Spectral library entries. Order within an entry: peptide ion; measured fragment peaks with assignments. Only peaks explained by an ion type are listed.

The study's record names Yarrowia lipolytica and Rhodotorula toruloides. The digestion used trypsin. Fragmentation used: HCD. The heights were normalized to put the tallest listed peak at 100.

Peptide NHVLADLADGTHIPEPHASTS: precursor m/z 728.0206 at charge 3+
<pre>
(110.070,36) (immonium H)
(235.081,36) (b2-17)
(235.117,15) (internal PH)
(252.107,93) (b2)
(334.150,12) (b3-17)
(351.176,71) (b3)
(464.262,15) (b4)
(599.278,76) (y6)
(614.294,12) (b12-17(2+))
(622.805,53) (b12(2+))
(650.326,14) (b6)
(679.345,41) (b13(2+))
(690.008,12) (y20(3+))
(722.017,21) (precursor-18(3+))
(722.347,52) (precursor-17(3+))
(766.869,13) (y15(2+))
(783.885,15) (b15-17(2+))
(792.399,29) (b15(2+))
(807.358,11) (y8-18)
(824.383,11) (y16(2+))
(825.373,100) (y8)
(859.898,17) (y17(2+))
(907.439,11) (y18-18(2+))
(916.446,68) (y18(2+))
(938.461,17) (y9)
(965.979,48) (y19(2+))
(1075.522,13) (y10)
(1107.543,12) (b11)
</pre>
P(correct): 99%